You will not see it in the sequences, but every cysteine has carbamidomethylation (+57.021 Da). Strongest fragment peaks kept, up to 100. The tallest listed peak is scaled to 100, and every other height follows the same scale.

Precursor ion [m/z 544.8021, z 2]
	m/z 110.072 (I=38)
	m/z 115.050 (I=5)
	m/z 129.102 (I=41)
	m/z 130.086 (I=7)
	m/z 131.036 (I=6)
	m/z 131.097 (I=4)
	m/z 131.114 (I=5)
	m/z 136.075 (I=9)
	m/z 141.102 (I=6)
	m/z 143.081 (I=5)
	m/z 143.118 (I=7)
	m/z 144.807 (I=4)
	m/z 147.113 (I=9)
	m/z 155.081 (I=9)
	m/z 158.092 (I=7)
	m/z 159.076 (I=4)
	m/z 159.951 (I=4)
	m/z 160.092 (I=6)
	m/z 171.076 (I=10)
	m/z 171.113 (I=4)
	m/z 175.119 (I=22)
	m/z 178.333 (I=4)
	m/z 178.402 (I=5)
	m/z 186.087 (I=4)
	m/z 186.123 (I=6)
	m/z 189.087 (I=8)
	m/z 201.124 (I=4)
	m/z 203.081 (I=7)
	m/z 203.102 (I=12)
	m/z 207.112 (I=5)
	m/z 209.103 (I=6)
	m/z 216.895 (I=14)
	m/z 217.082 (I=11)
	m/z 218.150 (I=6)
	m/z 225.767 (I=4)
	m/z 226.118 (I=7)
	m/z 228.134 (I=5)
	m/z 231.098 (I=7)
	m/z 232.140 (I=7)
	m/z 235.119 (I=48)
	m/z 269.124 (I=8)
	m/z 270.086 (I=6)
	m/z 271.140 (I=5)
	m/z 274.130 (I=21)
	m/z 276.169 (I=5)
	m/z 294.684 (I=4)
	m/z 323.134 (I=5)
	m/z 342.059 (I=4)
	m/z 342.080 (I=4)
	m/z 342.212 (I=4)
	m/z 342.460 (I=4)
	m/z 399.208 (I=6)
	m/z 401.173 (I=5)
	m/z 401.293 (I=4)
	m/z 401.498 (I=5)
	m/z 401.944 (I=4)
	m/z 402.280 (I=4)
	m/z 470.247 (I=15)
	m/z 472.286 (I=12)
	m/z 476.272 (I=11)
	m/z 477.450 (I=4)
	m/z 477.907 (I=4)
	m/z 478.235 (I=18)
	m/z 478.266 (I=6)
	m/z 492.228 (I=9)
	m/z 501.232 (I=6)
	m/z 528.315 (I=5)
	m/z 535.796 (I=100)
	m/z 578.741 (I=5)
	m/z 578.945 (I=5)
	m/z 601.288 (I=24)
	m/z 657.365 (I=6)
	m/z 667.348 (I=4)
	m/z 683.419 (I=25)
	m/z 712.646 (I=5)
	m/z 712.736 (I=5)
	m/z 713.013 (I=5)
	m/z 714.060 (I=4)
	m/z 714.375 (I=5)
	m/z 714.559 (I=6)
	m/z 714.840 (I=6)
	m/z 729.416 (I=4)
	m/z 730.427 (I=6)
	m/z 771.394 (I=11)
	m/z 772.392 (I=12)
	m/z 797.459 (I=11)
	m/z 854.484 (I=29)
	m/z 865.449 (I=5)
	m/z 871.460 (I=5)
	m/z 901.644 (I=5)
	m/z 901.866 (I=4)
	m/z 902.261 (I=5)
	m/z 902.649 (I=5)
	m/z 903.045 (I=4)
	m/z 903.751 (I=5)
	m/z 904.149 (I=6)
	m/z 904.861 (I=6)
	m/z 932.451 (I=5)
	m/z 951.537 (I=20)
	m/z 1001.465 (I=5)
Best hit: HPGNPILQGR
Chance of being right: 0.99
PTMs: none
Formula: C47H77N17O13
Mass error: +0.9 ppm
Intensity explained: 38%
Bond coverage: 6 of 9
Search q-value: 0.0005
Taxon: Phaffia rhodozyma
Precursor neutral mass: 1087.590 Da
Stretches of unproven order: P5-Q8
Peak assignments:
| m/z | ion |
|---|---|
| 110.072 | imm(H) |
| 158.092 | y1-NH3 |
| 175.119 | y1 |
| 232.140 | y2 |
| 235.119 | b2 |
| 269.124 | internal PGN |
| 274.130 | b3-H2O |
| 342.212 | y6++ |
| 476.272 | y9++ |
| 535.796 | precursor-H2O++ |
| 683.419 | y6 |
| 797.459 | y7 |
| 854.484 | y8 |
| 951.537 | y9 |

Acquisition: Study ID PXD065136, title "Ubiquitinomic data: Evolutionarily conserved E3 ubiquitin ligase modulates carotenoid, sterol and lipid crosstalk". Sample species: Phaffia rhodozyma. Experimental condition: strain: CBS 6938; material: cells; time: 12 h culture; extract: K-ε-GG ubiquitin remnant peptide enrichment. Digestion: trypsin. Fragmentation: HCD; instrument: Q Exactive HF-X.